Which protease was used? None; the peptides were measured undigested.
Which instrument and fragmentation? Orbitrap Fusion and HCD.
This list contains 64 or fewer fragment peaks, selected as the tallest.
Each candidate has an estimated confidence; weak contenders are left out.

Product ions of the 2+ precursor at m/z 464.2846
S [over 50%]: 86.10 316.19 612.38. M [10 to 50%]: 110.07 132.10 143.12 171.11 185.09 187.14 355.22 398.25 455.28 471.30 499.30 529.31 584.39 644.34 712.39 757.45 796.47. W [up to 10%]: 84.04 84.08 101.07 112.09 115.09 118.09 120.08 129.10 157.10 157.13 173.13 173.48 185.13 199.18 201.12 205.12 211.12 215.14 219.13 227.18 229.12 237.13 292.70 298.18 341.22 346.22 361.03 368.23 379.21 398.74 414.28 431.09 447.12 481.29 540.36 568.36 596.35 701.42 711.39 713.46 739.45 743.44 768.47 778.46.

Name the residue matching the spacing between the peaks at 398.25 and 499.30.
Here the gap is 101.05, a match for threonine (T) with its residue mass of 101.05.

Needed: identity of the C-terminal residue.
That is leucine or isoleucine (L/I).

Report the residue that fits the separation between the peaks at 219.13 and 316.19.
Observed 97.06, residue mass 97.05, matched to proline (P).

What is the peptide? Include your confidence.
GIARTIPSL
Probability correct: 0.99
Other possibilities: none found

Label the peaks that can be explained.
86.10 = L/I immonium, 112.09 = R-NH3 immonium, 132.10 = y1, 143.12 = a2, 157.10 = PS-CO internal, 157.13 = IA-CO internal, 171.11 = b2, 185.09 = PS internal, 185.13 = IA internal, 187.14 = TI-CO internal, 201.12 = y2-H2O, 215.14 = TI internal, 219.13 = y2, 298.18 = y3-H2O, 316.19 = y3, 346.22 = b7-H2O²⁺, 355.22 = b7²⁺, 398.25 = b4, 398.74 = b8²⁺, 455.28 = prec-H2O²⁺, 471.30 = a5, 481.29 = b5-H2O, 499.30 = b5, 584.39 = a6, 612.38 = b6, 739.45 = y7-H2O, 757.45 = y7, 768.47 = a8, 778.46 = b8-H2O, 796.47 = b8

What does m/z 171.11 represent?
The identity of the m/z 171.11 peak is b2: the first 2 residues (GI), charge 1+.

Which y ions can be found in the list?
y1, y2, y3 and y7.

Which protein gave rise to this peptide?
Ubiquitin carboxyl-terminal hydrolase 37 (USP37, Q86T82), residues 178 to 186.